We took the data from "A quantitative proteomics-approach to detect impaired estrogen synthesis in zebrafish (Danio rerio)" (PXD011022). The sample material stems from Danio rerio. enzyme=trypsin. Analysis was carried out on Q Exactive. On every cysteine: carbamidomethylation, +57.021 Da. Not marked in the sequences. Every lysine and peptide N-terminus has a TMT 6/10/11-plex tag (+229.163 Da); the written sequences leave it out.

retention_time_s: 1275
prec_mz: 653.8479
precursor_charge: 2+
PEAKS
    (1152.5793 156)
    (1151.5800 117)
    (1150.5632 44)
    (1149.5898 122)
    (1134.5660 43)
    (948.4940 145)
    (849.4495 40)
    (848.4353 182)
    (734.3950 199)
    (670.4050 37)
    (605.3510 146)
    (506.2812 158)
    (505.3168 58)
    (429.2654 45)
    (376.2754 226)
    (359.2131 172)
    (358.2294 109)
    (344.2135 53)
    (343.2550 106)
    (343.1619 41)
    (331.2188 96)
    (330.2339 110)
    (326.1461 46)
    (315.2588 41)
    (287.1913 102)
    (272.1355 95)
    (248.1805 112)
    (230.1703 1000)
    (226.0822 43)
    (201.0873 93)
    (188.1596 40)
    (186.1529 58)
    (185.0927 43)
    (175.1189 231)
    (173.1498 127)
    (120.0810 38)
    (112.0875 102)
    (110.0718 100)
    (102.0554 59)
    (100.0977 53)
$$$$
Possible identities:
1) EFVENVANR (secure, 99%)
Modifications: only the fixed ones
Formula: C54[13C]4H92N15[15N]O18
Share of listed intensity explained: 56%
Bond coverage: 6 of 8
Protein match: Collagen alpha-2(VI) chain (col6a2, A0A8M9PVL2)
Taxon: Danio rerio
Order taken from the database: V6-N8
Fragment matches: 230.1703 = whole tag, 175.1189 = y1, 734.3950 = b4, 848.4353 = b5, 359.2131 = b1, 506.2812 = b2, 605.3510 = b3, 948.4940 = y8, 112.0875 = imm(R-NH3), 331.2188 = a1, 272.1355 = y2-NH3, 102.0554 = imm(E), 343.1619 = int VEN, 120.0810 = imm(F)